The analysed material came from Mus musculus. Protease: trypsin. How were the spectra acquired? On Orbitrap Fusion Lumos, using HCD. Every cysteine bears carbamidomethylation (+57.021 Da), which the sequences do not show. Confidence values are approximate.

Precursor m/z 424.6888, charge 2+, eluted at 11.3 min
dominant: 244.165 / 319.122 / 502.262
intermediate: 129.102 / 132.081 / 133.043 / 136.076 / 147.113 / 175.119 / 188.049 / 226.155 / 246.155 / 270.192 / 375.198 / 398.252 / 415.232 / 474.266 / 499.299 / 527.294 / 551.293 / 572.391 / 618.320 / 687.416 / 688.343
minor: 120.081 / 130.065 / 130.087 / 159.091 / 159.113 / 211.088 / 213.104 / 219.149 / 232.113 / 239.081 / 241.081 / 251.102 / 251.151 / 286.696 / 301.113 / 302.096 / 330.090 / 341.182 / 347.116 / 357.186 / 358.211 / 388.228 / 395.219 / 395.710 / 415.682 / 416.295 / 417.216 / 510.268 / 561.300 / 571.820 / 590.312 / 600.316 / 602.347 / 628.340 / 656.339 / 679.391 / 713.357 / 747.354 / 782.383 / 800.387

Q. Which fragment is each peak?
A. 129.102 = y1-H2O+, 130.087 = y1-NH3+, 133.043 = a1+, 147.113 = y1+, 159.091 = imm(W), 226.155 = y2-H2O+, 244.165 = y2+, 319.122 = a2+, 341.182 = y3-NH3+, 347.116 = b2+, 358.211 = y3+, 415.232 = y4+, 415.682 = parent-H2O++, 502.262 = y5+, 688.343 = y6+

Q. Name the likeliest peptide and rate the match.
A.
  CWSGNPK 0.99

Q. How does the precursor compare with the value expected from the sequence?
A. Using the theoretical m/z of 424.6896, one obtains an error of -1.9 ppm.

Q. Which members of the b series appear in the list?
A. b2.

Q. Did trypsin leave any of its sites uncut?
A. No site was missed.

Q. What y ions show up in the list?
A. y1, y2, y3, y4, y5 and y6.